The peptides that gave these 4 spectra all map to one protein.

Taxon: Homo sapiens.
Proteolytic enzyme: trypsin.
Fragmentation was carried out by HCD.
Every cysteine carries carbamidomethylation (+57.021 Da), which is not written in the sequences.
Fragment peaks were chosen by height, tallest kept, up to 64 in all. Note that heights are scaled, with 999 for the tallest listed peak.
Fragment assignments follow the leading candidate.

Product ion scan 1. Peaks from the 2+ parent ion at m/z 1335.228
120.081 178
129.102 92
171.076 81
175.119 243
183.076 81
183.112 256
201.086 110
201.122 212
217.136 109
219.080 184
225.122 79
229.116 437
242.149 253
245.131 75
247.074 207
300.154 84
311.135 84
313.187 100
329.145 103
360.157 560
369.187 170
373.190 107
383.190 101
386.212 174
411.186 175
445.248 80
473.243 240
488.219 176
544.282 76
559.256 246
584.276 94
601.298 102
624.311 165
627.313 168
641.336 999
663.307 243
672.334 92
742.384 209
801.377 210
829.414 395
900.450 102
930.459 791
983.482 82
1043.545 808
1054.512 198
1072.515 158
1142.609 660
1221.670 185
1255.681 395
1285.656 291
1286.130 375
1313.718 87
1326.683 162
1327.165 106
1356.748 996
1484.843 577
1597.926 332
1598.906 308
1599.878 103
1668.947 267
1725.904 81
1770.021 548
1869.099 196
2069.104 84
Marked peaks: 175.12 y(1) +R, 386.21 y(3) +PN, 544.28 y(5) +AS, 641.34 y(6) +P, 742.38 y(7) +T, 829.41 y(8) +S, 930.46 y(9) +T, 1043.55 y(10) +I, 1142.61 y(11) +V, 1255.68 y(12) +L, 1356.75 y(13) +T, 1484.84 y(14) +K, 1597.93 y(15) +L, 1668.95 y(16) +A, 1770.02 y(17) +T, 1869.10 y(18) +V, 229.12 b(2) +ID, 360.16 b(3) +M, 473.24 b(4) +L, 601.30 b(5) +Q, 672.33 b(6) +A, 801.38 b(7) +E, 900.45 b(8) +V, 1072.52 b(10) +TA, 1313.72 b(12) +LK, 369.19 y(3)-NH3, 624.31 y(6)-NH3, 584.28 b(5)-NH3, 983.48 b(9)-H2O, 1054.51 b(10)-H2O, 201.12 a(2), 445.25 a(4), 183.08 int AE-H2O, 201.09 int AE, 217.14 int ML-CO, 219.08 int DM-CO, 242.15 int LQ, 245.13 int ML, 247.07 int DM, 300.15 int AEV, 311.14 int QAE-H2O, 313.19 int LQA, 329.15 int QAE, 373.19 int MLQ, 488.22 int DMLQ
Ranking:
1) IDMLQAEVTALKTLVITSTPASPNR [99%]

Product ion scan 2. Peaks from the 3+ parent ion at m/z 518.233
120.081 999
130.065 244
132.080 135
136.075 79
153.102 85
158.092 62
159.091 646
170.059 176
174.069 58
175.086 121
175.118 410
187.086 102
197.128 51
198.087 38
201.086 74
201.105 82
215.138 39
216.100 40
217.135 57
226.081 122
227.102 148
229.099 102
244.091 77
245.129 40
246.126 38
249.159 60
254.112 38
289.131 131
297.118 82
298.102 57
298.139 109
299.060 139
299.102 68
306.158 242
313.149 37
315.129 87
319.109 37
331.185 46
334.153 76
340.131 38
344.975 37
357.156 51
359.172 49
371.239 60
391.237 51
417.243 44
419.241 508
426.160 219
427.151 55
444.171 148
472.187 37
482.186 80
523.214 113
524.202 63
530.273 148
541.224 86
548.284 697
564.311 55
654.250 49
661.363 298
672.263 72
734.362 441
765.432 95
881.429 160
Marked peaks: 175.12 y(1) +R, 306.16 y(2) +M, 419.24 y(3) +I, 548.28 y(4) +E, 734.36 y(5) +W, 881.43 y(6) +F, 244.09 b(2) +QD, 315.13 b(3) +A, 444.17 b(4) +E, 541.22 b(5) +P, 672.26 b(6) +M, 158.09 y(1)-NH3, 289.13 y(2)-NH3, 530.27 y(4)-H2O, 359.17 y(5)-NH3^2, 226.08 b(2)-H2O, 297.12 b(3)-H2O, 298.10 b(3)-NH3, 426.16 b(4)-H2O, 523.21 b(5)-H2O, 524.20 b(5)-NH3, 654.25 b(6)-H2O, 216.10 a(2), 201.09 int AE, 201.11 int PM-CO, 217.14 int IM-CO, 227.10 int EP, 229.10 int PM, 245.13 int IM, 298.14 int AEP, 334.15 int FW, 120.08 immonium F, 159.09 immonium W
Ranking:
1) QDAEPMFWEIMR [99%]

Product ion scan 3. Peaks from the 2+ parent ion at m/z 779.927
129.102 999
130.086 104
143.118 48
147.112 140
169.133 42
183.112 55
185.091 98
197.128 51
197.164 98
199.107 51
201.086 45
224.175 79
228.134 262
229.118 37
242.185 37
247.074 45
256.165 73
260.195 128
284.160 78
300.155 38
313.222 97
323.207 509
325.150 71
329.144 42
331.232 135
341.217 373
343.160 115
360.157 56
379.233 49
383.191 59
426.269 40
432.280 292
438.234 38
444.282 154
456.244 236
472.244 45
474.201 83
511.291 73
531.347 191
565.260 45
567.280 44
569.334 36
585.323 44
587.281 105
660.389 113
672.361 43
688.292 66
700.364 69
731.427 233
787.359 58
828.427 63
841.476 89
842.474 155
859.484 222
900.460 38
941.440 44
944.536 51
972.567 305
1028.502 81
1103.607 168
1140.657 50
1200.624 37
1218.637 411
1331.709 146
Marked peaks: 147.11 y(1) +K, 260.20 y(2) +L, 331.23 y(3) +A, 432.28 y(4) +T, 531.35 y(5) +V, 660.39 y(6) +E, 731.43 y(7) +A, 859.48 y(8) +Q, 972.57 y(9) +L, 1103.61 y(10) +M, 1218.64 y(11) +D, 1331.71 y(12) +I, 228.13 b(2) +(+42.01)-GK, 341.22 b(3) +I, 456.24 b(4) +D, 587.28 b(5) +M, 700.36 b(6) +L, 828.43 b(7) +Q, 1028.50 b(9) +AE, 129.10 y(1)-H2O, 130.09 y(1)-NH3, 242.19 y(2)-H2O, 841.48 y(8)-H2O, 1200.62 y(11)-H2O, 323.21 b(3)-H2O, 438.23 b(4)-H2O, 313.22 a(3), 201.09 int AE, 229.12 int ID, 247.07 int DM, 300.16 int AEV, 329.14 int QAE, 360.16 int IDM
Ranking:
1) (+42.01)-GKIDMLQAEVTALK [99%]

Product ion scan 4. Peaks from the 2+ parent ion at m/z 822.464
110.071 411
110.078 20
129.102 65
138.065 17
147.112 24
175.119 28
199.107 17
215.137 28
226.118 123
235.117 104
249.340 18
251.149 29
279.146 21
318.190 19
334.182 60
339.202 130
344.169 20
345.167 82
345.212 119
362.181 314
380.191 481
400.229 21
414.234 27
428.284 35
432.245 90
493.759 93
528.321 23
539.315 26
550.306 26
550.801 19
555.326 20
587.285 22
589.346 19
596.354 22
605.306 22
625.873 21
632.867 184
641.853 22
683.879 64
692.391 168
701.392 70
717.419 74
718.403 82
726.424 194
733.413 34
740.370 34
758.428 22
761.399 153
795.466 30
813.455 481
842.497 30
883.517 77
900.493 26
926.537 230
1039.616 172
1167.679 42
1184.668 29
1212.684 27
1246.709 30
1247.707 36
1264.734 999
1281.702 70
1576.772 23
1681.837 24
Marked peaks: 175.12 y(1) +R, 400.23 y(4) +AGP, 528.32 y(5) +K, 726.42 y(7) +PT, 813.46 y(8) +S, 926.54 y(9) +L, 1039.62 y(10) +L, 1167.68 y(11) +Q, 1264.73 y(12) +P, 632.87 y(12)^2, 701.39 y(13)^2 +H, 380.19 b(3) +ELH, 605.31 b(5) +PQ, 1246.71 y(12)-H2O, 1247.71 y(12)-NH3, 692.39 y(13)-H2O^2, 362.18 b(3)-H2O, 587.29 b(5)-H2O, 900.49 b(8)-H2O, 215.14 a(2), 199.11 int PT, 226.12 int PQ, 235.12 int HP, 251.15 int LH, 339.20 int PQL, 414.23 int SPTK, 539.32 int PQLLS, 110.07 immonium H
Ranking:
1) ELHPQLLSPTKAGPR [99%]

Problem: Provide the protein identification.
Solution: Guanine nucleotide exchange factor for Rab-3A (RAB3IL1, Q8TBN0).

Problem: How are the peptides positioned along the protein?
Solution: GKIDMLQAEVTALK (145-158), IDMLQAEVTALKTLVITSTPASPNR (147-171), ELHPQLLSPTKAGPR (172-186), QDAEPMFWEIMR (354-365).

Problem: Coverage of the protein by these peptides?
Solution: Sequence coverage: 54/382 residues, 14%.